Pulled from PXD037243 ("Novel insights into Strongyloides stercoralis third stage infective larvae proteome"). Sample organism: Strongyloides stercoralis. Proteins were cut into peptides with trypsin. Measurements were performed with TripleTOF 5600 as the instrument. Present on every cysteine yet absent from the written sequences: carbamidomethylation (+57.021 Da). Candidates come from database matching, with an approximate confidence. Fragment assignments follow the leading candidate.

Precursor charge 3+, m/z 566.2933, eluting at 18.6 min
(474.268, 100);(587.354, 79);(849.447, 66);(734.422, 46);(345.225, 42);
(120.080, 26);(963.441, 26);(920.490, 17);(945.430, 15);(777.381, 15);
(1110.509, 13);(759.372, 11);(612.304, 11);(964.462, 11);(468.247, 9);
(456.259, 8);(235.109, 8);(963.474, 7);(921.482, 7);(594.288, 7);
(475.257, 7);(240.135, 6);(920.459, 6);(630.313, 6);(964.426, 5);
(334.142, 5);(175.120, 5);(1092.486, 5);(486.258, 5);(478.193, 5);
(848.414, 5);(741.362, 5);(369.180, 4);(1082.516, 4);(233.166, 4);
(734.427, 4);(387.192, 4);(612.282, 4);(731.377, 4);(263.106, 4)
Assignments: immonium F = 120.080, y_1 = 175.120, SF internal = 235.109, b_2-H2O = 240.135, FAD internal = 334.142, y_3 = 345.225, b_3-H2O = 369.180, b_3 = 387.192, y_4-H2O = 456.259, b_4-H2O = 468.247, y_4 = 474.268, b_4 = 486.258, y_5 = 587.354, b_11(2+) = 612.304, b_6 = 630.313, y_6 = 734.422, b_7-H2O = 759.372, b_7 = 777.381, b_8 = 848.414, y_7 = 849.447, y_8 = 920.490, b_9-H2O = 945.430, b_9 = 963.441, a_10 = 1082.516, b_10 = 1110.509
Sequence: EKEVGSFADFLEGLR - confident
Modifications: none
Molecular formula: C76H117N19O25
Calculated monoisotopic mass: 1695.8468 Da
Precursor mass error: +6.6 ppm
Cleavages seen: 10 of 14
Protein match: EF-hand domain-containing protein (A0A0K0E289)
Residues: 74-88
Species: Strongyloides stercoralis
Neutral mass: 1695.858 Da
Order not fixed by the main ion series: E1-E3, G5-S6, G13-L14